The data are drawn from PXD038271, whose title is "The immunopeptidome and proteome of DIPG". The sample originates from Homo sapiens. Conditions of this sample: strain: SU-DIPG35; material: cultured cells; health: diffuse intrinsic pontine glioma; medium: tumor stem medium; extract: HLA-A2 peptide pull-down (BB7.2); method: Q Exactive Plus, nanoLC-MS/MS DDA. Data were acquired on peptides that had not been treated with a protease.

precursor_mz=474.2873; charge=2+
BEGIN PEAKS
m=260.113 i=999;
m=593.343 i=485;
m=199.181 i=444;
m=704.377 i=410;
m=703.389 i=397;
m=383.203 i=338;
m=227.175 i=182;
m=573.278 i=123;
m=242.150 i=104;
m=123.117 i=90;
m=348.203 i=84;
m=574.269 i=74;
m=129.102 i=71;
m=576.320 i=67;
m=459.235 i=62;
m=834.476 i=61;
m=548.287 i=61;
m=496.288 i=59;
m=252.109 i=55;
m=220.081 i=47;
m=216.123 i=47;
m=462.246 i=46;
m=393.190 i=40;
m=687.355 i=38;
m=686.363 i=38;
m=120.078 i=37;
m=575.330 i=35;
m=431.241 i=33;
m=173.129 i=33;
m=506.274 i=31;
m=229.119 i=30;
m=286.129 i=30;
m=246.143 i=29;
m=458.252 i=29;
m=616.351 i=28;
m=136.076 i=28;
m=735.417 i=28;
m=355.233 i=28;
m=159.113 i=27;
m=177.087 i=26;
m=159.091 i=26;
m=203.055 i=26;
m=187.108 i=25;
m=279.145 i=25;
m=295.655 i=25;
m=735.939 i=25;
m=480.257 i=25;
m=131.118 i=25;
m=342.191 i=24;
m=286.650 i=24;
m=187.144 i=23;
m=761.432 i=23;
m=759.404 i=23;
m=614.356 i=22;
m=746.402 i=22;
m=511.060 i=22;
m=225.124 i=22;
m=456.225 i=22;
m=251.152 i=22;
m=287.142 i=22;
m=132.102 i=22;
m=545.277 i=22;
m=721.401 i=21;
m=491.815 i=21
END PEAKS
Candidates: {"LLQPIHNL": "50%", "ILQPIHNL": "50%"}
These differ only by I and L, which have the same mass.
Peak assignments for the first candidate:
BEGIN PEAKS
m=260.113 i=999 [unknown];
m=593.343 i=485 [y5+];
m=199.181 i=444 [a2+];
m=704.377 i=410 [y6-NH3+];
m=703.389 i=397 [unknown];
m=383.203 i=338 [y3+];
m=227.175 i=182 [b2+];
m=573.278 i=123 [unknown];
m=242.150 i=104 [internal-LQ];
m=123.117 i=90 [unknown];
m=348.203 i=84 [internal-PIH];
m=574.269 i=74 [unknown];
m=129.102 i=71 [unknown];
m=576.320 i=67 [y5-NH3+];
m=459.235 i=62 [unknown];
m=834.476 i=61 [y7+];
m=548.287 i=61 [unknown];
m=496.288 i=59 [y4+];
m=252.109 i=55 [internal-HN];
m=220.081 i=47 [unknown];
m=216.123 i=47 [unknown];
m=462.246 i=46 [internal-PIHN];
m=393.190 i=40 [unknown];
m=687.355 i=38 [unknown];
m=686.363 i=38 [unknown];
m=120.078 i=37 [unknown];
m=575.330 i=35 [unknown];
m=431.241 i=33 [unknown];
m=173.129 i=33 [unknown];
m=506.274 i=31 [unknown];
m=229.119 i=30 [y2-NH3+];
m=286.129 i=30 [unknown];
m=246.143 i=29 [y2+];
m=458.252 i=29 [unknown];
m=616.351 i=28 [unknown];
m=136.076 i=28 [unknown];
m=735.417 i=28 [unknown];
m=355.233 i=28 [b3+];
m=159.113 i=27 [unknown];
m=177.087 i=26 [unknown];
m=159.091 i=26 [unknown];
m=203.055 i=26 [unknown];
m=187.108 i=25 [unknown];
m=279.145 i=25 [unknown];
m=295.655 i=25 [unknown];
m=735.939 i=25 [unknown];
m=480.257 i=25 [unknown];
m=131.118 i=25 [unknown];
m=342.191 i=24 [unknown];
m=286.650 i=24 [unknown];
m=187.144 i=23 [unknown];
m=761.432 i=23 [unknown];
m=759.404 i=23 [unknown];
m=614.356 i=22 [unknown];
m=746.402 i=22 [unknown];
m=511.060 i=22 [unknown];
m=225.124 i=22 [unknown];
m=456.225 i=22 [unknown];
m=251.152 i=22 [internal-IH];
m=287.142 i=22 [unknown];
m=132.102 i=22 [y1+];
m=545.277 i=22 [unknown];
m=721.401 i=21 [y6+];
m=491.815 i=21 [unknown]
END PEAKS